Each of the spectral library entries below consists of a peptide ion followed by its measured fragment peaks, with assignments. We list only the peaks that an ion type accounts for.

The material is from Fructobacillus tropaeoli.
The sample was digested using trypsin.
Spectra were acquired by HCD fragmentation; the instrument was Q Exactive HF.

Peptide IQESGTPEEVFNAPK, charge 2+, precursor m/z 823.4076
```text
70.066 : 1.93 [imm(P)]
84.045 : 2.27 [imm(E-18)]
86.097 : 100.00 [imm(L/I)]
101.071 : 3.77 [imm(Q)]
131.082 : 2.12 [GT-28 internal]
147.112 : 1.97 [y1]
159.077 : 3.20 [GT internal]
214.155 : 3.38 [a2]
225.124 : 14.34 [b2-17]
226.155 : 2.55 [y2-18]
230.113 : 1.85 [QE-28 internal]
242.150 : 42.41 [b2]
244.165 : 14.25 [y2]
258.109 : 10.75 [QE internal]
315.203 : 2.73 [y3]
343.200 : 1.77 [a3]
345.139 : 1.56 [QES internal]
356.145 : 4.59 [PEE internal]
371.191 : 10.17 [b3]
375.151 : 1.79 [ESGT internal]
429.246 : 3.94 [y4]
455.215 : 2.59 [PEEV internal]
576.314 : 4.80 [y5]
675.388 : 2.70 [y6]
```
ID confidence: 0.99

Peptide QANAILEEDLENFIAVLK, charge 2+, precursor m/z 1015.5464
```text
72.081 : 12.27 [imm(V)]
84.045 : 14.40 [imm(E-18)]
84.081 : 9.26 [imm(K-17)]
86.097 : 65.82 [imm(L/I)]
87.056 : 10.20 [imm(N)]
101.071 : 37.43 [a1]
120.081 : 12.60 [imm(F)]
129.102 : 13.84 [y1-18]
130.086 : 5.95 [y1-17]
147.113 : 21.86 [y1]
157.133 : 4.86 [AI-28 internal]
171.112 : 3.01 [AV internal]
172.108 : 17.16 [a2]
182.092 : 11.77 [b2-18]
183.076 : 12.48 [b2-17]
185.128 : 4.28 [AI internal]
186.087 : 23.67 [AN internal]
199.180 : 4.62 [IL-28 internal]
200.103 : 45.56 [b2]
213.159 : 3.39 [VL internal]
215.138 : 3.48 [LE-28 internal]
227.177 : 4.64 [IL internal]
242.186 : 5.39 [y2-18]
243.135 : 5.14 [LE internal]
257.124 : 23.63 [ANA internal]
260.196 : 32.42 [y2]
284.197 : 4.24 [IAV internal]
296.133 : 9.77 [b3-18]
297.119 : 75.88 [b3-17]
299.170 : 21.61 [NAI internal]
314.145 : 32.57 [b3]
357.186 : 10.22 [a4]
359.265 : 12.27 [y3]
367.172 : 37.94 [b4-18]
368.156 : 100.00 [b4-17]
370.207 : 13.28 [ANAI internal]
375.200 : 3.51 [NFI internal]
385.182 : 74.80 [b4]
430.301 : 34.08 [y4]
470.270 : 17.22 [a5]
480.255 : 13.00 [b5-18]
481.240 : 31.40 [b5-17]
487.204 : 4.56 [LEED internal]
498.269 : 23.02 [b5]
543.384 : 9.08 [y5]
594.323 : 4.01 [b6-17]
690.455 : 5.83 [y6]
```
ID confidence: 0.99

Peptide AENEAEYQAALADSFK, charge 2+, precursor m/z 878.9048
```text
84.081 : 9.66 [imm(K-17)]
86.097 : 21.61 [imm(L/I)]
87.056 : 39.16 [imm(N)]
102.055 : 15.83 [imm(E)]
130.086 : 7.93 [y1-17]
136.076 : 13.68 [imm(Y)]
147.113 : 20.86 [y1]
173.092 : 42.53 [a2]
201.087 : 64.70 [b2]
216.097 : 20.54 [EN-28 internal]
226.083 : 28.00 [EN-18 internal]
244.093 : 86.72 [EN internal]
287.136 : 8.54 [a3]
292.130 : 11.68 [YQ internal]
294.180 : 14.07 [y2]
297.119 : 20.91 [b3-18]
298.101 : 9.09 [b3-17]
315.130 : 100.00 [b3]
381.213 : 39.04 [y3]
416.177 : 13.06 [a4]
426.161 : 13.24 [b4-18]
427.147 : 29.69 [b4-17]
444.170 : 38.06 [b4]
496.240 : 24.27 [y4]
515.208 : 16.28 [b5]
567.280 : 30.00 [y5]
680.359 : 23.60 [y6]
751.390 : 12.32 [y7]
```
ID confidence: 0.99

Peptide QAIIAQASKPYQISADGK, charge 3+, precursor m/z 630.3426
```text
60.045 : 2.02 [imm(S)]
70.066 : 16.06 [imm(P)]
74.061 : 3.01 [y1^2]
84.045 : 10.36 [imm(Q-17)]
84.081 : 14.43 [imm(K-17)]
86.097 : 100.00 [imm(L/I)]
101.071 : 22.05 [a1]
101.108 : 2.20 [imm(K)]
129.102 : 53.17 [y1-18]
130.087 : 4.97 [y1-17]
131.082 : 1.40 [AS-28 internal]
136.076 : 6.76 [imm(Y)]
147.113 : 8.01 [y1]
157.134 : 5.32 [AI-28 internal]
159.077 : 2.37 [AS internal]
172.108 : 15.88 [a2]
173.056 : 1.33 [DG internal]
173.129 : 2.81 [IS-28 internal]
182.092 : 16.56 [b2-18]
183.077 : 7.18 [b2-17]
185.129 : 5.62 [AI internal]
186.123 : 4.80 [y2-18]
187.108 : 2.42 [y2-17]
198.125 : 2.27 [SK-18 internal]
199.181 : 6.84 [II-28 internal]
200.103 : 32.03 [b2]
201.124 : 1.86 [IS internal]
204.134 : 27.49 [y2]
216.134 : 11.87 [SK internal]
227.175 : 3.81 [II internal]
233.128 : 4.50 [PY-28 internal]
242.150 : 1.30 [QI internal]
261.124 : 2.58 [PY internal]
271.141 : 5.47 [AQA internal]
285.194 : 1.50 [a3]
287.136 : 1.41 [QAS internal]
287.173 : 1.93 [ASK internal]
292.129 : 1.35 [YQ internal]
295.176 : 8.37 [b3-18]
296.159 : 7.14 [b3-17]
298.211 : 1.67 [AII internal]
301.150 : 1.25 [y3-18]
313.187 : 17.65 [b3]
319.161 : 4.94 [y3]
358.172 : 2.23 [AQAS internal]
384.222 : 3.52 [IAQA internal]
389.181 : 6.46 [PYQ internal]
390.197 : 4.21 [y4]
408.262 : 4.45 [b4-18]
409.245 : 7.51 [b4-17]
477.229 : 9.41 [y5]
479.298 : 2.70 [b5-18]
480.288 : 2.82 [b5-17]
489.748 : 1.22 [y9^2]
502.265 : 2.26 [PYQI internal]
590.312 : 4.51 [y6]
607.356 : 4.26 [b6-18]
632.828 : 1.43 [y12^2]
633.335 : 1.49 [y12^2+i]
678.395 : 3.13 [b7-18]
688.345 : 1.78 [y13-17^2]
718.375 : 1.53 [y7]
732.381 : 1.56 [y14^2]
```
ID confidence: 0.99

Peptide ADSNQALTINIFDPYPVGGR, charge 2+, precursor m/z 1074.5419
```text
70.066 : 16.46 [imm(P)]
72.081 : 15.49 [imm(V)]
84.044 : 12.34 [imm(Q-17)]
86.097 : 35.60 [imm(L/I)]
101.071 : 18.10 [imm(Q)]
175.119 : 20.26 [y1]
187.071 : 15.89 [b2]
197.129 : 9.09 [PV internal]
202.081 : 18.58 [SN internal]
228.134 : 8.87 [IN internal]
232.140 : 10.11 [y2]
243.109 : 23.67 [NQ internal]
274.103 : 9.44 [b3]
289.162 : 82.96 [y3]
314.146 : 18.21 [NQA internal]
330.139 : 13.60 [SNQ internal]
370.138 : 9.47 [b4-18]
388.146 : 15.78 [b4]
401.177 : 19.27 [SNQA internal]
485.282 : 100.00 [y5]
499.178 : 18.96 [b5-17]
516.204 : 31.54 [b5]
569.230 : 12.59 [b6-18]
570.216 : 25.93 [b6-17]
587.244 : 20.20 [b6]
745.399 : 77.78 [y7]
```
ID confidence: 0.99

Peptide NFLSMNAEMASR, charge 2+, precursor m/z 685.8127
```text
60.045 : 2.20 [imm(S)]
84.045 : 3.96 [imm(E-18)]
86.097 : 71.19 [imm(L/I)]
87.056 : 6.96 [a1]
102.055 : 4.39 [imm(E)]
104.053 : 8.14 [imm(M)]
112.087 : 1.50 [imm(R-17)]
120.081 : 37.30 [imm(F)]
141.066 : 2.84 [AS-18 internal]
158.093 : 2.31 [y1-17]
159.076 : 3.80 [AS internal]
173.128 : 2.52 [LS-28 internal]
175.119 : 9.49 [y1]
186.088 : 2.04 [NA internal]
201.123 : 5.75 [LS internal]
218.095 : 4.95 [MN-28 internal]
233.165 : 4.46 [FL-28 internal]
234.123 : 100.00 [a2]
246.091 : 5.79 [MN internal]
261.160 : 2.58 [FL internal]
262.119 : 49.22 [b2]
262.150 : 6.42 [y2]
316.165 : 8.24 [y3-17]
330.182 : 2.63 [FLS-18 internal]
333.122 : 1.85 [SMN internal]
333.188 : 6.22 [y3]
348.190 : 1.60 [FLS internal]
357.192 : 6.62 [b3-18]
358.174 : 7.42 [b3-17]
375.202 : 29.71 [b3]
444.223 : 4.03 [b4-18]
445.213 : 3.20 [b4-17]
446.166 : 1.49 [MNAE internal]
447.200 : 1.81 [y4-17]
462.234 : 5.40 [b4]
464.227 : 11.22 [y4]
593.270 : 7.24 [b5]
664.312 : 6.50 [y6]
778.347 : 7.18 [b7]
909.380 : 1.66 [y8]
996.415 : 1.58 [y9]
```
ID confidence: 0.99